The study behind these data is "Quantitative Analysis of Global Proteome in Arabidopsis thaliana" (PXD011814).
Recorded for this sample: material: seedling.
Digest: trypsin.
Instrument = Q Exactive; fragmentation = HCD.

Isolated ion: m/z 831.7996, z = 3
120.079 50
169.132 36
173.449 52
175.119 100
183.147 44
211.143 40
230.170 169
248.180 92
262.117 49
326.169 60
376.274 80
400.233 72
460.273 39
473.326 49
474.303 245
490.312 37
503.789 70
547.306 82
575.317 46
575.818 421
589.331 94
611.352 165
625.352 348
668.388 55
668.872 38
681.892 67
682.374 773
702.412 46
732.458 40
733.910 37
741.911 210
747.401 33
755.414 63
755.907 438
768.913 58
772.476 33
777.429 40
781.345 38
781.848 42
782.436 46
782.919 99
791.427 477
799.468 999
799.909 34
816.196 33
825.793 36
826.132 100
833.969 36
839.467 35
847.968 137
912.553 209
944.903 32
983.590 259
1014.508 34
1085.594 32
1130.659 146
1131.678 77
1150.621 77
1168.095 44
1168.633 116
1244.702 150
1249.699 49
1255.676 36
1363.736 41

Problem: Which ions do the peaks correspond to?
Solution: y1 175.119, y4 474.303, y5 589.331, y6 702.412, y7 799.468, y7 2+ 400.233, y8 912.553, y9 983.590, y10 1130.659, y11 1244.702, b5 2+ 460.273, b6 2+ 503.789, b7 2+ 547.306, b8 1150.621, b8 2+ 575.818, b9 1249.699, b9 2+ 625.352, b10 1363.736, b10 2+ 682.374, b11 2+ 755.907, b12 2+ 791.427, b13 2+ 847.968, y7-NH3 782.436, b11-NH3 2+ 747.401, b12-NH3 2+ 782.919, prec-H2O 3+ 825.793, prec-NH3 3+ 826.132, internal-IP-CO 183.147, internal-IP 211.143, internal-NF 262.117, internal-PID 326.169, imm F 120.079, whole tag 230.170

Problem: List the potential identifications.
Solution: {"(tmt)-K(tmt)GSGMSSGVNFAIPIDTVVR": "near certain"}

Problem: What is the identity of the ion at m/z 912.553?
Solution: Assignment for m/z 912.553: y8, i.e. the last 8 residues (IPIDTVVR), charge 1+.